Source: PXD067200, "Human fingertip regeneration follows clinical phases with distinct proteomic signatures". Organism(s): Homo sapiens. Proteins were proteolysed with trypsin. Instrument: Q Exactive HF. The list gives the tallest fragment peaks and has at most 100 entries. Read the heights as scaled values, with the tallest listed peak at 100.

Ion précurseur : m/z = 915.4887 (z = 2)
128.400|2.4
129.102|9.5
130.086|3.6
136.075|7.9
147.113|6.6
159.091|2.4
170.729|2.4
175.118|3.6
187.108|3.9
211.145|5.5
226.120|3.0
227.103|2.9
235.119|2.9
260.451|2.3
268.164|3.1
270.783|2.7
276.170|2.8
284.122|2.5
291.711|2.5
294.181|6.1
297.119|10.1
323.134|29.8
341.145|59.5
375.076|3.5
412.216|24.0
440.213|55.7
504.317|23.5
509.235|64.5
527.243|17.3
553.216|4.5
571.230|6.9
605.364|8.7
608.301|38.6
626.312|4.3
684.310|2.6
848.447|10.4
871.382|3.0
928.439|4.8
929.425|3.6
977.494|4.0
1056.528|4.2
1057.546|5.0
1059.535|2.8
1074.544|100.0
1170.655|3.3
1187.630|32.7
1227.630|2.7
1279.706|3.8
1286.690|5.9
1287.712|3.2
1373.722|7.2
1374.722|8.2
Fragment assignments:
147.113: y_1 +K
294.181: y_2 +F
504.317: y_4 +PL
605.364: y_5 +T
848.447: y_8 +GGE
977.494: y_9 +E
1074.544: y_10 +P
1187.630: y_11 +L
1286.690: y_12 +V
1373.722: y_13 +S
129.102: y_1-18
130.086: y_1-17
276.170: y_2-18
1056.528: y_10-18
341.145: b_3-17
440.213: b_4-17
527.243: b_5-17
626.312: b_6-17
187.108: internal VS
211.145: internal LP
227.103: internal PE
284.122: internal PEG
1374.722: y_13 iso1
Ranking: {"QTQVSVLPEGGETPLFK": "99%"}
Modifications: none
Molecular formula: C82H132N20O27
Residues the ladder does not order: Q1-V4, G10-E12, P14-L15